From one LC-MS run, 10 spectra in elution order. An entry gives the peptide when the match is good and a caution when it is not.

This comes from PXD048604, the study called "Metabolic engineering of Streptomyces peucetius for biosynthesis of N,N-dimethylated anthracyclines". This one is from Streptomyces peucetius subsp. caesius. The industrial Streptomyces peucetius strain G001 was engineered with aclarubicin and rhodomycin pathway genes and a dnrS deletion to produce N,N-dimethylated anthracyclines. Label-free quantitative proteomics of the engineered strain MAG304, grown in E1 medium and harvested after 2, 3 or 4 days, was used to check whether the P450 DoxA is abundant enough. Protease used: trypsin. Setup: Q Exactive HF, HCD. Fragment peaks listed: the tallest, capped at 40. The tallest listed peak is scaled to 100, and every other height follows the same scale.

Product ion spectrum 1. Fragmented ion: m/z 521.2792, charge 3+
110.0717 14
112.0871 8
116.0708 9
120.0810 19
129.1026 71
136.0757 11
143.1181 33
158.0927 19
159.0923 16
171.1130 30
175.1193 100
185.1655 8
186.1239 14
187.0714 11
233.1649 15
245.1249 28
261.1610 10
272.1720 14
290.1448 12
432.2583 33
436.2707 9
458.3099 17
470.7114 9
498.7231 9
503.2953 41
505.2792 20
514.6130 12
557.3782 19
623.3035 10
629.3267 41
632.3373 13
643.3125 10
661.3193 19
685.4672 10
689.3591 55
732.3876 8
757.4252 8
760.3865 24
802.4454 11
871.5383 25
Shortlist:
#1 [Carbamidomethyl]-STEKSAVIGEAGSLR (confidence 0.55)
#2 STEK[Carbamidomethyl]SAVIGEAGSLR (confidence 0.15)
#3 another sequence or form (confidence 0.30)
Neutral mass: 1560.816 Da
Peak identities, taking the likeliest candidate: 112.0871 [immonium R-NH3], 158.0927 [y1-NH3], 175.1193 [y1], 432.2583 [y4], 503.2953 [y5], 632.3373 [y6], 643.3125 [b6-H2O], 661.3193 [b6], 689.3591 [y7], 732.3876 [a7], 760.3865 [b7], 802.4454 [y8]

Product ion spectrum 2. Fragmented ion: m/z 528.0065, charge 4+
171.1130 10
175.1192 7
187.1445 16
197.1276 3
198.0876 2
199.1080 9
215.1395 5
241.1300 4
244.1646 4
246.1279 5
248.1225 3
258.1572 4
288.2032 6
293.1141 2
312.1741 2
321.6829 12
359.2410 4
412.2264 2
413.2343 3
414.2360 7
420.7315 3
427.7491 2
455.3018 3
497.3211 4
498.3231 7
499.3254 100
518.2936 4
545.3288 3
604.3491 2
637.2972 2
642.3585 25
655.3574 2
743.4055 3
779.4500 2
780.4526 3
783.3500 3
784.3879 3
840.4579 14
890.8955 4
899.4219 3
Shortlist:
#1 ITIGSAYEMDKDEHTEIR with an M+1 precursor (confidence 0.99)
Mods: none
Share of listed intensity explained: 18%
Neutral mass: 2107.997 Da (M+1 peak)
Peak identities: 175.1192 [y1], 187.1445 [a2], 197.1276 [b2-H2O], 215.1395 [b2], 288.2032 [y2], 518.2936 [y4], 637.2972 [y10++], 655.3574 [y5], 783.3500 [y12++], 890.8955 [y15++], 899.4219 [y7]

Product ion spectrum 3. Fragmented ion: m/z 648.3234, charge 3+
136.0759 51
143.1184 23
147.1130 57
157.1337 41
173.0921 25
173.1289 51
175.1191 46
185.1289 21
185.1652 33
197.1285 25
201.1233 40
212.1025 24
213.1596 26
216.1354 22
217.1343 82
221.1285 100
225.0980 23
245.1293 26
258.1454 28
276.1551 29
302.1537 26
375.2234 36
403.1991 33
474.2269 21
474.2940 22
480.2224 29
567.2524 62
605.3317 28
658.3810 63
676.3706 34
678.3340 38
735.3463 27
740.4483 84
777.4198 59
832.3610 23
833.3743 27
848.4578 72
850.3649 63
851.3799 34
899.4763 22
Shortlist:
#1 GGEVHSPADPFATAMVVEK with an M+1 precursor (confidence 0.99)
Mods: none
Share of listed intensity explained: 40%
Source protein: Amidohydrolase (OGH68_05830, A0ABY6I5K2)
Protein positions: 18-36
Organism: Streptomyces peucetius
Neutral mass: 1941.948 Da (M+1 peak)
Peak identities: 147.1130 [y1], 258.1454 [y2-H2O], 276.1551 [y2], 302.1537 [internal AMV], 375.2234 [y3], 403.1991 [internal TAMV], 474.2940 [y4], 480.2224 [b5], 567.2524 [b6], 605.3317 [y5], 676.3706 [y6], 735.3463 [b8], 777.4198 [y7], 832.3610 [b9-H2O], 848.4578 [y8], 850.3649 [b9]

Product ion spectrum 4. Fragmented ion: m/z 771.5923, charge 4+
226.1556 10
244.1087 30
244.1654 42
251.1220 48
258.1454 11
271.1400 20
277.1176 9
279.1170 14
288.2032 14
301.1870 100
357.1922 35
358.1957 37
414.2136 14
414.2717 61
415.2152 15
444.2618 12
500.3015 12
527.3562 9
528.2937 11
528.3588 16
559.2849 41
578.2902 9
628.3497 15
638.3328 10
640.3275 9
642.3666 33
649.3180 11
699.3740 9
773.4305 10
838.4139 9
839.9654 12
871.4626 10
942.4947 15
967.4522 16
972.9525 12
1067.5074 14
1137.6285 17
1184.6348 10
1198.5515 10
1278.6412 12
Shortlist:
#1 MFESGIASREDIDN[Deamidated]GMEMGC[Carbamidomethyl]AHPMGPLK with an M+2 precursor (confidence 0.50)
#2 MFESGIASREDIDNGMEMGC[Carbamidomethyl]AHPMGPLK with an M+3 precursor (confidence 0.05)
#3 another sequence or form (confidence 0.45)
Neutral mass: 3082.340 Da (M+2 peak)
Peak identities, taking the likeliest candidate: 251.1220 [a2], 258.1454 [internal SGI], 279.1170 [b2], 414.2717 [y4], 528.2937 [y5-NH3], 642.3666 [y6], 1067.5074 [y10], 1198.5515 [y11]

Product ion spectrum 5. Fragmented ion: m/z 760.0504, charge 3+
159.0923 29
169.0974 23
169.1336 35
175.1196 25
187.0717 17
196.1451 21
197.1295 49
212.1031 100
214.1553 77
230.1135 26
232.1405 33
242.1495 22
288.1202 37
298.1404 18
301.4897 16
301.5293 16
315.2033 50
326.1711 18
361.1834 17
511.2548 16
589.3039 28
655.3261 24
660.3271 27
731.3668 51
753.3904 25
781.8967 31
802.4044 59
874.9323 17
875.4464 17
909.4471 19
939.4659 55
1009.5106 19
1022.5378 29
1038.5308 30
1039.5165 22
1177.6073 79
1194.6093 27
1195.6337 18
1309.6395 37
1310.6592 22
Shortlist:
#1 QITGEWGPVN[Deamidated]GVVHAAGIEEGR with an M+1 precursor (confidence 0.90)
Mods: deamidation on N10
Share of listed intensity explained: 71%
Neutral mass: 2277.129 Da (M+1 peak)
Peak identities: 159.0923 [immonium W], 169.1336 [internal PV-CO], 175.1196 [y1], 187.0717 [internal GE], 197.1295 [internal PV], 214.1553 [a2], 232.1405 [y2], 242.1495 [b2], 288.1202 [internal TGE], 315.2033 [a3], 326.1711 [b3-NH3], 361.1834 [y3], 511.2548 [b5-H2O], 589.3039 [y12-NH3++], 655.3261 [y13++], 660.3271 [y6], 731.3668 [y7], 753.3904 [y15++], 781.8967 [y16++], 802.4044 [y8], 874.9323 [y17++], 939.4659 [y9], 1038.5308 [y10], 1177.6073 [y12-NH3], 1194.6093 [y12], 1309.6395 [y13]

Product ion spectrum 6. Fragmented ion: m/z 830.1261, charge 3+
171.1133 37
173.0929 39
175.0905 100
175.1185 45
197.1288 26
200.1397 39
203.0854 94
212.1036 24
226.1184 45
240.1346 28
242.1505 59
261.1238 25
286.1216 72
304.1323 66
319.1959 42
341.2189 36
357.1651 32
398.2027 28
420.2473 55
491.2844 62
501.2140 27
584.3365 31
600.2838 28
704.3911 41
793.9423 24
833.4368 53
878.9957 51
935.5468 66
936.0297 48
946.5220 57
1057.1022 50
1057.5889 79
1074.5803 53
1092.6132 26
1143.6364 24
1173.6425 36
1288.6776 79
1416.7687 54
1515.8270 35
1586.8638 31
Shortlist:
#1 MATAGSVIGLAVKDVQIENVATTAK with an M+1 precursor (confidence 0.99)
Mods: none
Share of listed intensity explained: 78%
Source protein: 3-phosphoshikimate 1-carboxyvinyltransferase (aroA, A0ABY6IEF2)
Protein positions: 414-438
Organism: Streptomyces peucetius
Neutral mass: 2487.356 Da (M+1 peak)
Peak identities: 171.1133 [internal IG], 173.0929 [internal AT], 175.0905 [a2], 200.1397 [y2-H2O], 203.0854 [b2], 242.1505 [internal QI], 286.1216 [b3-H2O], 304.1323 [b3], 319.1959 [y3], 341.2189 [internal VQI], 357.1651 [b4-H2O], 420.2473 [y4], 491.2844 [y5], 501.2140 [b6-H2O], 600.2838 [b7-H2O], 704.3911 [y7], 793.9423 [y15++], 833.4368 [y8], 878.9957 [y17++], 935.5468 [y18++], 946.5220 [y9], 1057.1022 [y21++], 1074.5803 [y10], 1092.6132 [y22++], 1173.6425 [y11], 1288.6776 [y12], 1416.7687 [y13], 1515.8270 [y14], 1586.8638 [y15]

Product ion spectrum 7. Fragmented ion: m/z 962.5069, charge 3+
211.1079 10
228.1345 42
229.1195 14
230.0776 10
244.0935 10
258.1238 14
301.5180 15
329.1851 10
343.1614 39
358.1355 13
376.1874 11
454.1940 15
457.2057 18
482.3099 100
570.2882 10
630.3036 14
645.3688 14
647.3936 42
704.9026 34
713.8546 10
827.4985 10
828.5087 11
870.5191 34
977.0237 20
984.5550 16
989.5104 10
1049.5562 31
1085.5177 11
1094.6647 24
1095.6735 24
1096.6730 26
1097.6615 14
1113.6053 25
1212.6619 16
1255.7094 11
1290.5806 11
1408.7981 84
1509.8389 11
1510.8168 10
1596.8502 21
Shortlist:
#1 VQNDLFDVGADLSTPVVENPKYPPLR with an M+2 precursor (confidence 0.99)
Mods: none
Share of listed intensity explained: 64%
Neutral mass: 2884.499 Da (M+2 peak)
Peak identities: 211.1079 [b2-NH3], 228.1345 [b2], 229.1195 [internal DL], 230.0776 [internal ND], 244.0935 [internal EN], 343.1614 [internal NDL], 358.1355 [internal QND], 376.1874 [internal DLF], 457.2057 [b4], 482.3099 [y4], 570.2882 [b5], 645.3688 [y5], 704.9026 [y12++], 870.5191 [y7], 977.0237 [y18++], 984.5550 [y8], 1113.6053 [y9], 1212.6619 [y10], 1408.7981 [y12], 1509.8389 [y13], 1596.8502 [y14]

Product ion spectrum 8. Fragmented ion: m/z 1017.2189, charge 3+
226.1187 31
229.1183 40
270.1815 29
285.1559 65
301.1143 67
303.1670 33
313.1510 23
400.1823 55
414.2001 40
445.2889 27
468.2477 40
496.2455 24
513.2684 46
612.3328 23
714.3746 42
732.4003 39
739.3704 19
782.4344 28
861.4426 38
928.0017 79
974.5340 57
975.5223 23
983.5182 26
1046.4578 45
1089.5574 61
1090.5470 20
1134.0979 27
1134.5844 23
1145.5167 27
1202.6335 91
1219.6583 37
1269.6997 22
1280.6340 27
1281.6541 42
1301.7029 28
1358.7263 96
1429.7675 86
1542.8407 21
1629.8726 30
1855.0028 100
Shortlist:
#1 LDGQVVGIVANQPQSLAGVLDIEASEKAAR with an M+1 precursor (confidence 0.90)
#2 LDGQVVGIVAN[Deamidated]QPQSLAGVLDIEASEKAAR (confidence 0.05)
Mods: none
Share of listed intensity explained: 76%
Source protein: Acyl-CoA carboxylase subunit beta (OGH68_26200, A0ABY6IC74)
Protein positions: 327-356
Organism: Streptomyces peucetius
Neutral mass: 3048.635 Da (M+1 peak)
Peak identities, taking the likeliest candidate: 226.1187 [internal QP], 229.1183 [b2], 270.1815 [internal VGI], 285.1559 [internal GQV], 301.1143 [internal DGQ], 313.1510 [internal PQS], 400.1823 [internal DGQV], 414.2001 [b4], 445.2889 [y4], 496.2455 [b5-NH3], 513.2684 [b5], 612.3328 [b6], 732.4003 [y7], 782.4344 [b8], 861.4426 [y8], 928.0017 [y18++], 974.5340 [y9], 983.5182 [y19-NH3++], 1089.5574 [y10], 1134.0979 [y22++], 1202.6335 [y11], 1301.7029 [y12], 1358.7263 [y13], 1429.7675 [y14], 1542.8407 [y15], 1629.8726 [y16], 1855.0028 [y18]

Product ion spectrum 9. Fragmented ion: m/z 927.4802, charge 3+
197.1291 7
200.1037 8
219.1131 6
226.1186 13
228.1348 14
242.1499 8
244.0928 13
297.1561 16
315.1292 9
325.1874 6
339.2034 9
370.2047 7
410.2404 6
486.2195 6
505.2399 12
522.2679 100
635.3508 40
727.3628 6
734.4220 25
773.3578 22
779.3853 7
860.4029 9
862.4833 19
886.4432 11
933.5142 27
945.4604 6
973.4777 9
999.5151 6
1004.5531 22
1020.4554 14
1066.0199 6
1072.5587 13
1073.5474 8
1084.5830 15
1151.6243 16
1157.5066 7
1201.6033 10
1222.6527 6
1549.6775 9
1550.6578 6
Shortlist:
#1 AGLTSSDIDLVEINEAFAAQVIPSYR with an M+1 precursor (confidence 0.99)
Mods: none
Share of listed intensity explained: 69%
Neutral mass: 2779.419 Da (M+1 peak)
Peak identities: 200.1037 [internal AQ], 219.1131 [internal AF], 228.1348 [internal IN], 242.1499 [b3], 244.0928 [internal NE], 315.1292 [internal NEA], 325.1874 [b4-H2O], 486.2195 [internal EINE], 505.2399 [y4-NH3], 522.2679 [y4], 635.3508 [y5], 727.3628 [b8-H2O], 734.4220 [y6], 860.4029 [b9], 862.4833 [y7], 933.5142 [y8], 973.4777 [b10], 1004.5531 [y9], 1072.5587 [b11], 1151.6243 [y10], 1201.6033 [b12], 1222.6527 [y11]

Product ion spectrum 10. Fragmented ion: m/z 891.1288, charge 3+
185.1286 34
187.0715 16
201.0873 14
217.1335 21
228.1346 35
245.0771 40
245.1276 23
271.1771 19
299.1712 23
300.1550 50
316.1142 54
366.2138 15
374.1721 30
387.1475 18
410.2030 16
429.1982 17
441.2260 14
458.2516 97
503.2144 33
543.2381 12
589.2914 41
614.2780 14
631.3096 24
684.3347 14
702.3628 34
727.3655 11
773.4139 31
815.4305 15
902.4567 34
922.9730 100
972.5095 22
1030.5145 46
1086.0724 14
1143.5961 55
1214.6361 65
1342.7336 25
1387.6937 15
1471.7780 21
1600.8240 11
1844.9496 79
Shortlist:
#1 LADEAGGLVPFEEKALQEALMPWR with an M+1 precursor (confidence 0.99)
Mods: none
Share of listed intensity explained: 87%
Neutral mass: 2670.365 Da (M+1 peak)
Peak identities: 185.1286 [b2], 187.0715 [internal AD], 201.0873 [internal EA], 217.1335 [internal PF-CO], 228.1346 [internal GGL], 245.0771 [internal DE], 245.1276 [internal PF], 299.1712 [internal AGGL], 300.1550 [b3], 316.1142 [internal ADE], 374.1721 [internal PFE], 429.1982 [b4], 441.2260 [y3-NH3], 458.2516 [y3], 503.2144 [internal PFEE], 589.2914 [y4], 614.2780 [b7], 631.3096 [internal PFEEK], 727.3655 [b8], 773.4139 [y6], 902.4567 [y7], 922.9730 [y15++], 972.5095 [y16++], 1030.5145 [y8], 1086.0724 [y19++], 1143.5961 [y9], 1214.6361 [y10], 1342.7336 [y11], 1471.7780 [y12], 1600.8240 [y13], 1844.9496 [y15]